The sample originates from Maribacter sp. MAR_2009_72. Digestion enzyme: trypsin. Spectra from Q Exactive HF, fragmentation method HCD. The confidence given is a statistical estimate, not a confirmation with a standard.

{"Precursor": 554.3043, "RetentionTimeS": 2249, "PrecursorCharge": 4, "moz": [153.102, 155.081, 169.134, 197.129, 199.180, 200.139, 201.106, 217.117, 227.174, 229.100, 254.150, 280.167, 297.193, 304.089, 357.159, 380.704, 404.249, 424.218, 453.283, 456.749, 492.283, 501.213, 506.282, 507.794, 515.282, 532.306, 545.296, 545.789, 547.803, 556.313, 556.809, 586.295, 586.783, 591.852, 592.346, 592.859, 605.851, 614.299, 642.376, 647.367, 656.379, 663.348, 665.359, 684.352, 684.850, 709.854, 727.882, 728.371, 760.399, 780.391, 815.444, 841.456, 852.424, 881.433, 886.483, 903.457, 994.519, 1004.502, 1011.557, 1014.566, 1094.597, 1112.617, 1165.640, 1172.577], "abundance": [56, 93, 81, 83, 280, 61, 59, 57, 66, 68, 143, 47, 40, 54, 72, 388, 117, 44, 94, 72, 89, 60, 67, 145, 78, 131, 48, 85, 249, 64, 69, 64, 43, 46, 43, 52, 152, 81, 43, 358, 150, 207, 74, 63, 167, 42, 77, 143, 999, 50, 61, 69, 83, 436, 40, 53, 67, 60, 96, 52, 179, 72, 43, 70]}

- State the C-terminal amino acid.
  Lysine, K.

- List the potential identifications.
  KAPGVIYREPVTE(me)PMQSGIK
Estimated confidence: 0.90
Also possible: n/a

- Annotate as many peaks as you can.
  760.40: y7, 380.70: y7^2, 647.37: b12-H2O^2, 547.80: b10-NH3^2, 663.35: y6, 1094.60: b10-NH3, 605.85: b11^2, 656.38: b12^2, 507.79: b9^2, 254.15: int(PGV), 532.31: y5, 404.25: y4, 453.28: b5, 155.08: int(PG), 197.13: int(PV), 614.30: int(PMQSGI), 169.13: int(PV-CO), 515.28: y5-NH3, 357.16: int(PMQ), 229.10: int(PM), 556.31: b10^2, 200.14: b2, 501.21: int(PMQSG), 1004.50: y9, 201.11: int(PM-CO), 903.46: y8, 1014.57: b9, 280.17: b3-NH3, 297.19: b3